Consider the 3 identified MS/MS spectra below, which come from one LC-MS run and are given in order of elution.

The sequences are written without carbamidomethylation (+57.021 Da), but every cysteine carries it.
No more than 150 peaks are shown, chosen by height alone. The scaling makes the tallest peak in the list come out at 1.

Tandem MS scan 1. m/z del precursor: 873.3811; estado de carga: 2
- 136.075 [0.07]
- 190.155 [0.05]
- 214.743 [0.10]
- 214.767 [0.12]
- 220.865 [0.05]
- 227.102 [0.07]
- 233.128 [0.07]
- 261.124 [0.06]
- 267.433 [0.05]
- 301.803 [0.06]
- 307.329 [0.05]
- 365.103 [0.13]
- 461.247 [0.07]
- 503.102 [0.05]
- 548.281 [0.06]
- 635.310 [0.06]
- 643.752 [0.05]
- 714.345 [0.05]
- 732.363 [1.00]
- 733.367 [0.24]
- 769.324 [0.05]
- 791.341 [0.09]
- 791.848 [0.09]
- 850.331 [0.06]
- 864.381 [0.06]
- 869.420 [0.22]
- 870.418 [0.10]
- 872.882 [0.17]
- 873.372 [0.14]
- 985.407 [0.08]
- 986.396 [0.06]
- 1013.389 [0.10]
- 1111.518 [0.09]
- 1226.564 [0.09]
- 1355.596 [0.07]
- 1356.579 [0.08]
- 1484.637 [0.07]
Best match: YPEEDNQHPSSAQSR via the M+1 peak
Conf.: high
Runners-up: none
Molecular formula: C71H105N23O29
Explained intensity: 73%
Precursor neutral mass: 1744.748 Da (M+1 peak)
Ions assigned: 461.25: y4, 548.28: y5, 635.31: y6, 732.36: y7, 869.42: y8, 1111.52: y10, 1226.56: y11, 1355.60: y12, 1484.64: y13, 791.34: y14(2+), 261.12: b2, 1013.39: b8, 714.35: y7-18, 233.13: a2, 985.41: a8, 864.38: precursor-17(2+), 872.88: precursor(2+), 227.10: int(PE), 136.08: imm(Y), 733.37: y7 M+1, 791.85: y14(2+) M+1, 870.42: y8 M+1

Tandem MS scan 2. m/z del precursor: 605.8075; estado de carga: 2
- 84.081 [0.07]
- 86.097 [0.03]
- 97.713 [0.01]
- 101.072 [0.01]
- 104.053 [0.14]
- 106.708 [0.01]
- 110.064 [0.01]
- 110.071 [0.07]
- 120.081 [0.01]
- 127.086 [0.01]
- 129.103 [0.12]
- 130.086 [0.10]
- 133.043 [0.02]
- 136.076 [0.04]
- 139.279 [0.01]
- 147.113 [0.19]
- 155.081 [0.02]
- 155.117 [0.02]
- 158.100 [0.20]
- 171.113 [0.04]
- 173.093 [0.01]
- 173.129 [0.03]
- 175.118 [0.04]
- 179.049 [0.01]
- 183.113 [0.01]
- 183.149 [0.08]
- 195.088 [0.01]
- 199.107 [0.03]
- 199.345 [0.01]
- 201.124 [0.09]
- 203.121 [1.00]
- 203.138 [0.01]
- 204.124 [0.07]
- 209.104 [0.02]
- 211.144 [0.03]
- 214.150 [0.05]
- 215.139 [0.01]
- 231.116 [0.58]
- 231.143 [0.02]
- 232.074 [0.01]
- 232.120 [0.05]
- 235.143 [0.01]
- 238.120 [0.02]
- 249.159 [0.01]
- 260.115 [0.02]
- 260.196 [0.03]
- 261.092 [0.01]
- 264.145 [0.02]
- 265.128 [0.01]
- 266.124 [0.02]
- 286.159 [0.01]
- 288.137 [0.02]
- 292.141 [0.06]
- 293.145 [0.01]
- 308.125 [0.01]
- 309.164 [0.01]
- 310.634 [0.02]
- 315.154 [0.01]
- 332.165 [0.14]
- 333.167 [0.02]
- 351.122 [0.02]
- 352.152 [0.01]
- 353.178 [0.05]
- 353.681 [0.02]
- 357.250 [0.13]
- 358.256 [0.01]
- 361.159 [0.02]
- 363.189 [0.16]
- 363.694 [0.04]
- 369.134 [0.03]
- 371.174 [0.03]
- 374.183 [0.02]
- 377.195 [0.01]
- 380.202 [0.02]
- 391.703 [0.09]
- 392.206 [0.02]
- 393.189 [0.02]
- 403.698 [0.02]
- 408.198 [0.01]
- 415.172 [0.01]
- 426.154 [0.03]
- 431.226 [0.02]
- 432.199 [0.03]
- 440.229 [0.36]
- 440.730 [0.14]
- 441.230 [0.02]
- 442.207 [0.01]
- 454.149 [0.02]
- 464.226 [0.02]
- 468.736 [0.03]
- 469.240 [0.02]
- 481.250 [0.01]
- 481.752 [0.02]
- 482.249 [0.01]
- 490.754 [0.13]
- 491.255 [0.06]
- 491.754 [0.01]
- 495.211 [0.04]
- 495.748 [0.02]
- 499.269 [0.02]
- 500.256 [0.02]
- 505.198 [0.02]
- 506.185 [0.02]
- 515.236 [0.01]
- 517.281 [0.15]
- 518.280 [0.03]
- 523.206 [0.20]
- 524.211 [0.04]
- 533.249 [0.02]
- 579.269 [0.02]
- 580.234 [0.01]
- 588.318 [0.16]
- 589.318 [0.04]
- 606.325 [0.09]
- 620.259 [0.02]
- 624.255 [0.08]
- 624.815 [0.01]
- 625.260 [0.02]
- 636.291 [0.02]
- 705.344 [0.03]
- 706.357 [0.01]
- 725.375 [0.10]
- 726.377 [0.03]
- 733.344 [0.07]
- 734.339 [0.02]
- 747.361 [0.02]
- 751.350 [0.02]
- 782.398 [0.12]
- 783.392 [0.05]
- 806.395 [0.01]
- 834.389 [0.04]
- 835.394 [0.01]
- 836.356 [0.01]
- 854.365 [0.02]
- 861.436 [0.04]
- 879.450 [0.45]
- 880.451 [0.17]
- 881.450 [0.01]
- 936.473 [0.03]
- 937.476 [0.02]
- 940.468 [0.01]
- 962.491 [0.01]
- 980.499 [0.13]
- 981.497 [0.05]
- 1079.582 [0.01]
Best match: MVTPGHACPIK
Conf.: high
Runners-up: none
Molecular formula: C52H87N15O14S2
Explained intensity: 77%
Precursor neutral mass: 1209.600 Da
Specificity: one end was not made by the enzyme
Ions assigned: 147.11: y1, 260.20: y2, 357.25: y3, 517.28: y4, 588.32: y5, 725.38: y6, 363.19: y6(2+), 782.40: y7, 391.70: y7(2+), 879.45: y8, 440.23: y8(2+), 980.50: y9, 490.75: y9(2+), 231.12: b2, 332.17: b3, 854.37: b8, 129.10: y1-18, 130.09: y1-17, 499.27: y4-18, 500.26: y4-17, 962.49: y9-18, 481.75: y9-18(2+), 836.36: b8-18, 203.12: a2, 127.09: int(PG-28), 155.08: int(PG), 171.11: int(TP-28), 173.13: int(VT-28), 183.11: int(VT-18), 183.15: int(PI-28), 195.09: int(GH), 199.11: int(TP), 201.12: int(VT), 209.10: int(HA), 211.14: int(PI), 232.07: int(AC), 266.12: int(GHA), 292.14: int(PGH), 369.13: int(HAC), 371.17: int(CPI), 393.19: int(TPGH), 426.15: int(GHAC), 523.21: int(PGHAC), 620.26: int(PGHACP), 84.08: imm(K-17), 86.10: imm(L/I), 104.05: imm(M), 110.07: imm(H), 133.04: imm(C(cam)), 204.12: a2 M+1, 232.12: b2 M+1, 293.15: int(PGH) M+1, 333.17: b3 M+1, 358.26: y3 M+1, 363.69: y6(2+) M+1, 392.21: y7(2+) M+1, 440.73: y8(2+) M+1, 441.23: y8(2+) M+2, 491.26: y9(2+) M+1, 491.75: y9(2+) M+2, 518.28: y4 M+1, 524.21: int(PGHAC) M+1, 589.32: y5 M+1, 726.38: y6 M+1, 880.45: y8 M+1, 881.45: y8 M+2, 981.50: y9 M+1

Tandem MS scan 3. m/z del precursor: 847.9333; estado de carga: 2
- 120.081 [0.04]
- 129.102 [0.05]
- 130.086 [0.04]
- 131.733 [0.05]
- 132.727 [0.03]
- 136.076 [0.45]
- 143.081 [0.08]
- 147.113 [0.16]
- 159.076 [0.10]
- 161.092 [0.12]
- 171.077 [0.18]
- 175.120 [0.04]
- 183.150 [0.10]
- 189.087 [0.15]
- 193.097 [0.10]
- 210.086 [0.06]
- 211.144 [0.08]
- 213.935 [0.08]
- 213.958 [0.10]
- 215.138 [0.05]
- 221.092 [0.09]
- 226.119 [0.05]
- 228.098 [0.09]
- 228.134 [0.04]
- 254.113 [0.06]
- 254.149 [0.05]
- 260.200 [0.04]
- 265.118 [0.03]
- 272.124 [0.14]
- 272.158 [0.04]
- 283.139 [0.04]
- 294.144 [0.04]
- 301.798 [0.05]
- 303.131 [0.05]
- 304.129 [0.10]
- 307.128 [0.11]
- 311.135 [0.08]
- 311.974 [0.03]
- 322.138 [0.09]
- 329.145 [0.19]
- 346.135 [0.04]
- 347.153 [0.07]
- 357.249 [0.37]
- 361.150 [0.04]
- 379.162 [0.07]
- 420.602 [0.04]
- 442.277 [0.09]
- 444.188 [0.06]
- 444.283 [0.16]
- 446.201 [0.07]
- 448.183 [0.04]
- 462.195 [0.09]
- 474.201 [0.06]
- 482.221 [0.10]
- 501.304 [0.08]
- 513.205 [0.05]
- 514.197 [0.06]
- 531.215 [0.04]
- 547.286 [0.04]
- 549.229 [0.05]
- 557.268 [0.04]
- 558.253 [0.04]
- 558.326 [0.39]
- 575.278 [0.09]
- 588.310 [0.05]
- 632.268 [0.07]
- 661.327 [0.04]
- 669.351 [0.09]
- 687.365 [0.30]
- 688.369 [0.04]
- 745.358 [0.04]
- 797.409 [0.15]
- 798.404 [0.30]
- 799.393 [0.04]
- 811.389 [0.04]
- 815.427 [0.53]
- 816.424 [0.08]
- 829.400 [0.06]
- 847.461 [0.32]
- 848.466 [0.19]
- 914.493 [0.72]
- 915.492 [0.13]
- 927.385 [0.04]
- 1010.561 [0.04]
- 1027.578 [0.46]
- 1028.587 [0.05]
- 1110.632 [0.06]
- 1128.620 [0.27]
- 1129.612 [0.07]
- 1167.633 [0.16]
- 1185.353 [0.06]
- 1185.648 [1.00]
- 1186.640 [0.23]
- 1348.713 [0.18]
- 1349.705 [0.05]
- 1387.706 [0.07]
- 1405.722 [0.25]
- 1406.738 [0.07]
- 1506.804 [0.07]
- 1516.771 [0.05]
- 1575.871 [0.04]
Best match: TSTGYGTLVQEGGSPIK
Conf.: high
Runners-up: none
Molecular formula: C73H119N19O27
Explained intensity: 69%
Precursor neutral mass: 1693.852 Da
Specificity: one end was not made by the enzyme
Ions assigned: 147.11: y1, 260.20: y2, 357.25: y3, 444.28: y4, 501.30: y5, 558.33: y6, 687.37: y7, 815.43: y8, 914.49: y9, 1027.58: y10, 1128.62: y11, 1185.65: y12, 1348.71: y13, 1405.72: y14, 797.41: y16(2+), 189.09: b2, 347.15: b4, 129.10: y1-18, 130.09: y1-17, 669.35: y7-18, 798.40: y8-17, 1010.56: y10-17, 1167.63: y12-18, 1387.71: y14-18, 171.08: b2-18, 272.12: b3-18, 329.15: b4-18, 549.23: b6-18, 161.09: a2, 159.08: int(TG), 183.15: int(PI-28), 193.10: int(GY-28), 211.14: int(PI), 215.14: int(TL), 221.09: int(GY), 228.13: int(VQ), 304.13: int(TGY-18), 322.14: int(TGY), 379.16: int(TGYG), 136.08: imm(Y), 688.37: y7 M+1, 816.42: y8 M+1, 915.49: y9 M+1, 1028.59: y10 M+1, 1406.74: y14 M+1

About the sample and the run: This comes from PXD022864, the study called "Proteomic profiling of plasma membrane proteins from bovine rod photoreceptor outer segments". Organisms in this study: Bos taurus and Mus musculus. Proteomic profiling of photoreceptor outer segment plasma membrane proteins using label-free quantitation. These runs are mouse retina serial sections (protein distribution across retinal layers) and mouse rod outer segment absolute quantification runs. The sample: material: retina serial section; section number: 2. enzyme=trypsin. How were the spectra acquired? On Q Exactive HF, using HCD.